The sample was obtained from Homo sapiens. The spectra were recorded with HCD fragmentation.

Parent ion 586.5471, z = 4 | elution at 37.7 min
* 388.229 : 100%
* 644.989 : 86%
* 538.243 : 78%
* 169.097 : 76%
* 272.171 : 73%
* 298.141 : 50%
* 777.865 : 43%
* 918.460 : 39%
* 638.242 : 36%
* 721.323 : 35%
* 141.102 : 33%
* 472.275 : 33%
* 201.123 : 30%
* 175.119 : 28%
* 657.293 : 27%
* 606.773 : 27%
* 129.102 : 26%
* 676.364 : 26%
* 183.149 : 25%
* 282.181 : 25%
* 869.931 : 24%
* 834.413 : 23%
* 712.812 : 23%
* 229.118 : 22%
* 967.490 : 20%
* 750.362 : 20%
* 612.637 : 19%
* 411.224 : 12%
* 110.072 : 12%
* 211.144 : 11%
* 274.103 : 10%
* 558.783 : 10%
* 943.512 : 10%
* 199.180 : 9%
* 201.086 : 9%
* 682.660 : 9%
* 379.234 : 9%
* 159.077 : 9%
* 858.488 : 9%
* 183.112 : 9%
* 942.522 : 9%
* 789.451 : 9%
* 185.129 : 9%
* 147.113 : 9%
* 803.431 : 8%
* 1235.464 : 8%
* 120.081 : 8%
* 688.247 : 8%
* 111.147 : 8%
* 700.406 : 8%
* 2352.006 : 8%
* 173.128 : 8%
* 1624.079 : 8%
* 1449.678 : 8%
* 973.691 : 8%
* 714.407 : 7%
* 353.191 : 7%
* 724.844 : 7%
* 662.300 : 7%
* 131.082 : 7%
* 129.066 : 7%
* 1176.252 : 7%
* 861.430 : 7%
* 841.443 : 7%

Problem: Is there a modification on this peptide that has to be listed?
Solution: Yes, the peptide is modified: carbamidomethylation on C15.

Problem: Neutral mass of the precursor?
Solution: 2342.159 Da; that is (m/z − 1.00728) times 4.

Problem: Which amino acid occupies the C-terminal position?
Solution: Serine [S].

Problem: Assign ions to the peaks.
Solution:
* 110.072 = imm. H
* 141.102 = int. PA-28
* 169.097 = int. PA
* 183.149 = a2
* 185.129 = int. AL
* 201.086 = int. AE
* 211.144 = b2
* 282.181 = b3
* 379.234 = int. PPAL
* 411.224 = b4
* 538.243 = y9^2
* 606.773 = y10^2
* 612.637 = y16^3
* 644.989 = y17^3
* 657.293 = y11^2
* 676.364 = b7
* 712.812 = y12-17^2
* 721.323 = y12^2
* 777.865 = y13^2
* 789.451 = b8
* 834.413 = y14^2
* 861.430 = y15-17^2
* 869.931 = y15^2
* 918.460 = y16^2

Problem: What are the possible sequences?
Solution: LPAEPPALLQTHPPC[Carbamidomethyl]RRSESS
Probability correct: 0.90
Also possible: none found

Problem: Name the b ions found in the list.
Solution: b2, b3, b4, b7 and b8.